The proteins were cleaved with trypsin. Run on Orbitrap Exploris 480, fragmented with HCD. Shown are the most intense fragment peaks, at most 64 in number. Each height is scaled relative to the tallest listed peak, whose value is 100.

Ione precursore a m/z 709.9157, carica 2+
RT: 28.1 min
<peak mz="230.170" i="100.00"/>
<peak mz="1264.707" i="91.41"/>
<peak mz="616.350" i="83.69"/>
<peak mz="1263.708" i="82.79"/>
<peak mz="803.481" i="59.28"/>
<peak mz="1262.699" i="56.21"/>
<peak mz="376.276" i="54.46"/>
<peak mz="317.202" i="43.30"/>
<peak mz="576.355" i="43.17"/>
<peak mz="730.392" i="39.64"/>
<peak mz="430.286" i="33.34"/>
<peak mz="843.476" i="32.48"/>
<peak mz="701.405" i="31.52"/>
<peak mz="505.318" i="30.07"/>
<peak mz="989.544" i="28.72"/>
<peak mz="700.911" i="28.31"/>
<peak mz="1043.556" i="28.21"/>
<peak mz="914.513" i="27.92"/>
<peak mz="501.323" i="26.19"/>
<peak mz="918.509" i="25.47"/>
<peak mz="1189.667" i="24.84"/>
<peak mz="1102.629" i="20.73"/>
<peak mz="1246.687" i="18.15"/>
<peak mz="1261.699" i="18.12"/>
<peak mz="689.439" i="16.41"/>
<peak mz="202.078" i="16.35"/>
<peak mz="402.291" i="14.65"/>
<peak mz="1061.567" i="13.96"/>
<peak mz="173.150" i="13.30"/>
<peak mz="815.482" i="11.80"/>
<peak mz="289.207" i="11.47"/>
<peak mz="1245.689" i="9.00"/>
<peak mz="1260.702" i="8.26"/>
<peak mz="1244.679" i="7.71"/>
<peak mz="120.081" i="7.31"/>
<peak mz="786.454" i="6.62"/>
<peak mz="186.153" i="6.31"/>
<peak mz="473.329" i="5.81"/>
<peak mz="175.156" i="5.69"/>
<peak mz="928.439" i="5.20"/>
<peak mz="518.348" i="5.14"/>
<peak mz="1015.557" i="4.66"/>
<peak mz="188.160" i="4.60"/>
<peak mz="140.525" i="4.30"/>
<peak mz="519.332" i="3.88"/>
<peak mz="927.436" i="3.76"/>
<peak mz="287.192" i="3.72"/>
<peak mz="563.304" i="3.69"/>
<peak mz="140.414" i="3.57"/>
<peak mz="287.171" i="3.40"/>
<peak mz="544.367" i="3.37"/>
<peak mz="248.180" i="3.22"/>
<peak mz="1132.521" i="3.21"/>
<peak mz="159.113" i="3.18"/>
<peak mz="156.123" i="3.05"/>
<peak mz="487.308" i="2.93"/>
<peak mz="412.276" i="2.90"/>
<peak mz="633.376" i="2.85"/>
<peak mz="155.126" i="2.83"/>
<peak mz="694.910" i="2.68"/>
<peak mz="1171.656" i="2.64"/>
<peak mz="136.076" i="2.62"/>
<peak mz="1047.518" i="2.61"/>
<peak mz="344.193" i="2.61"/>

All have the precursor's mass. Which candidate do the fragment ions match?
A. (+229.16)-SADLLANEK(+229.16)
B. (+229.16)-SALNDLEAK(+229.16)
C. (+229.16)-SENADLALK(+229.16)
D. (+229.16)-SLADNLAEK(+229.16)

D. Matched b and y ions per candidate: 8 for A, 10 for B, 4 for C and 16 for D.

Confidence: 0.99
Assigned peaks:
y1+ 376.276
y2+ 505.318
y3+ 576.355
y4+ 689.439
y5+ 803.481
y6+ 918.509
y7+ 989.544
y8+ 1102.629
b1+ 317.202
b2+ 430.286
b3+ 501.323
b4+ 616.350
b5+ 730.392
b6+ 843.476
b7+ 914.513
b8+ 1043.556
y2-H2O+ 487.308
y5-NH3+ 786.454
b2-H2O+ 412.276
a1+ 289.207
a2+ 402.291
a3+ 473.329
a6+ 815.482
a8+ 1015.557
prec-H2O++ 700.911
prec-NH3++ 701.405
whole tag 230.170